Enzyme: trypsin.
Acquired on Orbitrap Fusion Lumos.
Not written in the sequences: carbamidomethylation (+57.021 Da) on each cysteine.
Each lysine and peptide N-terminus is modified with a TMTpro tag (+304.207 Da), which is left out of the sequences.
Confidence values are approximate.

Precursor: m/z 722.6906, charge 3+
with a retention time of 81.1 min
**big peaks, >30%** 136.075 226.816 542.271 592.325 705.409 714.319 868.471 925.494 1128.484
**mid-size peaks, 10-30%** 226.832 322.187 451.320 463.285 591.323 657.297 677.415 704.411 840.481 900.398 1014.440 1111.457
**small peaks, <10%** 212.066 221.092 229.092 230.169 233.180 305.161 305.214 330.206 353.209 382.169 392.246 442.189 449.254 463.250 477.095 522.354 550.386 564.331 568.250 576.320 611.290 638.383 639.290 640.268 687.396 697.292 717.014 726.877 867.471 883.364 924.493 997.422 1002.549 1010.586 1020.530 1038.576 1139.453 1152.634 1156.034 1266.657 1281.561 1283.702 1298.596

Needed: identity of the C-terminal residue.
Arginine (R)

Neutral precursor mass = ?
2165.050 Da, which is the difference m/z − 1.00728 multiplied by 3.

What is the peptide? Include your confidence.
SAELYGINNWGN(+0.98)GYFR
Confidence: almost certain, 99%

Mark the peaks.
y2 322.19, y4 542.27, y5 657.30, y6 714.32, y7 900.40, y8 1014.44, y9 1128.48, y11 1298.60, b1 392.25, b2 463.29, b3 592.33, b4 705.41, b5 868.47, b6 925.49, b7 1038.58, b9 1266.66, y2-NH3 305.16, y5-NH3 640.27, y6-NH3 697.29, y7-NH3 883.36, y7-NH3++ 442.19, y8-NH3 997.42, y9-NH3 1111.46, y11-NH3 1281.56, b4-H2O 687.40, a3 564.33, a4 677.42, a5 840.48, a7 1010.59, parent-NH3+++ 717.01, YG internal 221.09, NN internal 229.09, immonium Y 136.08, intact tag 305.21

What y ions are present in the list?
y2, y4, y5, y6, y7, y8, y9 and y11.

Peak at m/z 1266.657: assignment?
Assignment for m/z 1266.657: b9, i.e. the first 9 residues (SAELYGINN), charge 1+.